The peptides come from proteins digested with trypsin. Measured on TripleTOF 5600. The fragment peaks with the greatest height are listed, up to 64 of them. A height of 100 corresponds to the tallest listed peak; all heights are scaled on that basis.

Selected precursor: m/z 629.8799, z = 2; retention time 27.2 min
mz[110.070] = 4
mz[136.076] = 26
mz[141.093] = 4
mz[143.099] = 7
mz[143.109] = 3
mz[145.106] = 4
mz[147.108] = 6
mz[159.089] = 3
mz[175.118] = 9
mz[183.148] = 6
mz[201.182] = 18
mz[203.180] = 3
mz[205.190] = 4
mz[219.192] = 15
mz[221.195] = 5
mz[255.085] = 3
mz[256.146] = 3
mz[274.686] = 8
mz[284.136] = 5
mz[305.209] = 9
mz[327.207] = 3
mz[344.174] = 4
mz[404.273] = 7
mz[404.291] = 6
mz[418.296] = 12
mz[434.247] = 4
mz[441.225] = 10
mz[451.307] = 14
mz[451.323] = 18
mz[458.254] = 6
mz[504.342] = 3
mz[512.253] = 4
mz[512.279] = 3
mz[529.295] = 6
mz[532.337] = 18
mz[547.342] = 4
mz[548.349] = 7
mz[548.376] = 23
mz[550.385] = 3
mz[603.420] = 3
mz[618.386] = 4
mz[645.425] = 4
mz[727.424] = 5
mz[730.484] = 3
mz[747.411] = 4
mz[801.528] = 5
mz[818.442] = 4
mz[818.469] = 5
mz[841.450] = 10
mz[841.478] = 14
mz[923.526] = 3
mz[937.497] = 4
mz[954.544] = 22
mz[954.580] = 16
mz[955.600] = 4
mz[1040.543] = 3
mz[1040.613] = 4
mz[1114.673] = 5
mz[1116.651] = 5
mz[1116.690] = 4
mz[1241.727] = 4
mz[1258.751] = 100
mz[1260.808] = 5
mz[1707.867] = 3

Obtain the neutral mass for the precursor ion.
1257.745 Da; that is (m/z − 1.00728) times 2.

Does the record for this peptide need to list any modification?
Yes. Modification entry: an iTRAQ 8-plex tag on the N-terminus.

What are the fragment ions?
175.118 (y1 +R) | 458.254 (y3 +PW) | 529.295 (y4 +A) | 727.424 (y6 +VV) | 841.478 (y7 +N) | 418.296 (b1 +(+304.21)-L) | 532.337 (b2 +N) | 730.484 (b4 +VV) | 801.528 (b5 +A) | 344.174 (y2-NH3) | 441.225 (y3-NH3) | 512.253 (y4-NH3) | 504.342 (a2) | 603.420 (a3)

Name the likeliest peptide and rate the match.
(+304.21)-LNVVAPWR - 0.99

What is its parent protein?
argininosuccinate synthase (Ahy_B04g071220, A0A444ZK96), residues 225 to 232; number of other genes with the same peptide: 1.

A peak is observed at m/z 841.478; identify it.
The peak at m/z 841.478 is y7: the last 7 residues (NVVAPWR), charge 1+.

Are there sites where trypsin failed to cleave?
Zero.

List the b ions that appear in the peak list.
b1, b2, b4 and b5.